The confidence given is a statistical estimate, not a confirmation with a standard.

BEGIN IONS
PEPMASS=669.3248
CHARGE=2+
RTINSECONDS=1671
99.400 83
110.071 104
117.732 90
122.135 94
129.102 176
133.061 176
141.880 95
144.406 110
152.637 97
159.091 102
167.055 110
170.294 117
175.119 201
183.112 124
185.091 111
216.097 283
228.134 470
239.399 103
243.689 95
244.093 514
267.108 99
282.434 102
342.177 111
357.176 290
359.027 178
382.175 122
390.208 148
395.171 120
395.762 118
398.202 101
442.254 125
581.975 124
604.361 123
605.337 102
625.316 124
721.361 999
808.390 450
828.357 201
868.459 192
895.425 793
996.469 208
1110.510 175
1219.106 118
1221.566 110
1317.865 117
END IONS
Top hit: LNNTSSPSFSQR 99%
Elemental formula: C55H88N18O21
Mass error: -1.6 ppm
Share of listed intensity explained: 46%
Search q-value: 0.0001
Species: Sparus aurata
Neutral mass: 1336.635 Da
Order taken from the database: L1-N2, P7-F9, S10-Q11
Fragment ions: 175.119 -> y1, 185.091 -> int SP, 216.097 -> int NT, 228.134 -> b2, 342.177 -> b3, 390.208 -> y3, 721.361 -> y6, 808.390 -> y7, 895.425 -> y8, 996.469 -> y9, 1110.510 -> y10

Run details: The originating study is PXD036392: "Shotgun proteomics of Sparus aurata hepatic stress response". The sample derives from Sparus aurata. Experimental condition: material: liver; trial: net handling; time: 45 days. The protease used was trypsin. The spectra were recorded on Q Exactive.